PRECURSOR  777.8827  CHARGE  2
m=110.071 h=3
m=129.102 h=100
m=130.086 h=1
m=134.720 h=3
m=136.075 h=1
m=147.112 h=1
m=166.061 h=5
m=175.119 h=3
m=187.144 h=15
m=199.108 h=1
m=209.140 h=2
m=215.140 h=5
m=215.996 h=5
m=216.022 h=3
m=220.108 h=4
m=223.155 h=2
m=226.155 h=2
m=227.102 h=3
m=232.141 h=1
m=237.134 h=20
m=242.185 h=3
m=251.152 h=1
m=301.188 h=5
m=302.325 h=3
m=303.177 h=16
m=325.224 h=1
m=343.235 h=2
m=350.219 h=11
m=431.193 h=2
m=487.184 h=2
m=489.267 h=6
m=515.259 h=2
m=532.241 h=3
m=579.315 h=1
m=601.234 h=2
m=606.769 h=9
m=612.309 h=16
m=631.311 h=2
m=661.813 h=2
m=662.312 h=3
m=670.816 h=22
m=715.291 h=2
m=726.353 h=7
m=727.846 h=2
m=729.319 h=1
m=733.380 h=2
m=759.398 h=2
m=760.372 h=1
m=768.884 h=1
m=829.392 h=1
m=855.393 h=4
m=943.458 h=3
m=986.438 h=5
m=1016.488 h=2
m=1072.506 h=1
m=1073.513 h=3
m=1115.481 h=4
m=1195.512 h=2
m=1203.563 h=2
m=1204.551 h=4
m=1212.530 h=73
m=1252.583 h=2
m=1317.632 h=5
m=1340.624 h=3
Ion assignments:
y1 +R 175.119
y2 +G 232.141
y3 +A 303.177
y5 +PD 515.259
y6 +P 612.309
y7 +N 726.353
y8 +E 855.393
y9 +M 986.438
y10 +E 1115.481
y11 +P 1212.530
y11²⁺ 606.769
y12 +K 1340.624
y12²⁺ 670.816
b2 +TL 215.140
b3 +K 343.235
b8 943.458
b11 +PPD 1252.583
b12²⁺ +A 662.312
y11-NH3 1195.512
y12-H2O²⁺ 661.813
b3-H2O 325.224
a2 187.144
prec-H2O²⁺ 768.884
internal PE-CO 199.108
internal KP 226.155
internal PE 227.102
internal LK 242.185
internal PEME 487.184
Match: TLKPEMENPPDAGR, 99%
Molecular formula: C65H107N19O23S
Calculated mass: 1553.7508 Da
Intensity explained: 50%
Cleavages seen: 11 of 13
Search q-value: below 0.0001
Observed mass: 1553.751 Da
Residues whose order the peaks leave open: T1-L2, P10-D11

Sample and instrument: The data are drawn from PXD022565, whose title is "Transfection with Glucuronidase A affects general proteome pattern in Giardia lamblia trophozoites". The sample originates from Giardia duodenalis assemblage B. Sample details: strain: WBC6; material: trophozoites; genotype: wild type (untransfected); medium: modified TYI-S-33. Proteins were proteolysed with trypsin. Instrument: Q Exactive HF (fragmentation by HCD).